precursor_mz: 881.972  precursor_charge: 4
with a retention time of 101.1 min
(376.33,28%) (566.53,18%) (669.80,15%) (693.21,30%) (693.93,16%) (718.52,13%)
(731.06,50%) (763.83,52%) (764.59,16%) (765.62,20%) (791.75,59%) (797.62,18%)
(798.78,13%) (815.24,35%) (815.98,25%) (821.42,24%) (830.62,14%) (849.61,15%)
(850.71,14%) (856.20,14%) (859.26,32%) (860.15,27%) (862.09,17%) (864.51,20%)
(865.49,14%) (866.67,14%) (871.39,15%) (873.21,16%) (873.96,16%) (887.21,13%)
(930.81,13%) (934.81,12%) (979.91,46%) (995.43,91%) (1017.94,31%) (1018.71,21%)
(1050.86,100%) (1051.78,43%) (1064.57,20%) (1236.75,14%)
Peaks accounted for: 376.33 y1 +K[TMT6plex] | 718.52 y4 +ENV | 849.61 y5 +M | 1064.57 y7 +NT | 1236.75 y9 +TA | 566.53 b6²⁺ | 765.62 b10²⁺ | 693.21 b15³⁺ | 731.06 b16³⁺ +L | 763.83 b17³⁺ +V | 797.62 b18³⁺ +T | 859.26 b20³⁺ +AN | 979.91 b23³⁺ +TME | 1017.94 b24³⁺ +N | 1050.86 b25³⁺ +V
Sequence: [TMT6plex]-K[TMT6plex]DGQMLPGEDEPLHALVTANTMENVK[TMT6plex]
Probability: 0.99
PTMs: a TMT 6/10/11-plex tag on the N-terminus, a TMT 6/10/11-plex tag on K1 and a TMT 6/10/11-plex tag on K26
Molecular formula: C144[13C]12H257N36[15N]3O48S2
Matched intensity: 46%
Backbone bonds with an ion: 13 of 25
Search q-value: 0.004
Organism: Homo sapiens
Observed mass: 3523.859 Da

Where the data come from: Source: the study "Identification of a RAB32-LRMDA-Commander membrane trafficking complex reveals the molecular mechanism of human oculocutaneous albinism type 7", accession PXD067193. The material is from Homo sapiens. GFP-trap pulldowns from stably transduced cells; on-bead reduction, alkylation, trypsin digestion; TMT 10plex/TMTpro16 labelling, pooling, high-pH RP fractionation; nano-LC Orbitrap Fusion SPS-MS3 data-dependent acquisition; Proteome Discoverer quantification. The sample: material: GFP-trap pulldown from cultured cells; treatment: GFP-trap pull-down; method: TMT 10plex, high-pH fractionated, SPS-MS3, Proteome Discoverer result file. Enzyme: trypsin. Fragmentation method: CID. Fragments were measured at unit resolution, so match them within 0.5 m/z.